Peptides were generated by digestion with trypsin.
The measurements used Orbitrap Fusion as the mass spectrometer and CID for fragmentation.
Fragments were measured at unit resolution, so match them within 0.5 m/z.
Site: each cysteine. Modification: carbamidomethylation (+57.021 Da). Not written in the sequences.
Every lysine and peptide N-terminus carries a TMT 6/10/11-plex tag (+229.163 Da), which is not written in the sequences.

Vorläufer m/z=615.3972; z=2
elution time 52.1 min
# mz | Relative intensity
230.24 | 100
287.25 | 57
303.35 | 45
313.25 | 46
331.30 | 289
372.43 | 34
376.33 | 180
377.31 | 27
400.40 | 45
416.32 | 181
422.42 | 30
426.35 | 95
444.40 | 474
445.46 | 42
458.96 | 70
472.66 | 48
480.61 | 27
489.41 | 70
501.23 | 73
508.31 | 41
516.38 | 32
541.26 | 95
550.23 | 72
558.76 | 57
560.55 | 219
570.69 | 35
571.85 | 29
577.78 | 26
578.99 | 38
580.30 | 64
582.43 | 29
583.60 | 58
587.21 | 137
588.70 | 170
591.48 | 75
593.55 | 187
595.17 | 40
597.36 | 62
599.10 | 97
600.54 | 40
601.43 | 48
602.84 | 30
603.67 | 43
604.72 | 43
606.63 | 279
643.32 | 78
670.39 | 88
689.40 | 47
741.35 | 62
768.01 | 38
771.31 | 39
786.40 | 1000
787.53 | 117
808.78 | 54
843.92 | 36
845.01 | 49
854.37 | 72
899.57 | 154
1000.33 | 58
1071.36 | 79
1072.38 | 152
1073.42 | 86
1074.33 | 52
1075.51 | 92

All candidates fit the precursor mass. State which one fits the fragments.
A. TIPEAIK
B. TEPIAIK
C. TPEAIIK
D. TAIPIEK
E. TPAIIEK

Final answer: A, TIPEAIK.

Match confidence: confident, 99%
Assigned peaks: y5 (786.40) | b2 (444.40) | b1 (331.30) | parent-18(2+) (606.63) | y3 (560.55) | a2 (416.32) | y1 (376.33) | y6 (899.57) | y5 iso1 (787.53) | b3 (541.26) | b2-18 (426.35) | b4 (670.39) | y2 (489.41) | b5 (741.35) | y4 (689.40) | a1 (303.35) | b2 iso1 (445.46) | y1 iso1 (377.31)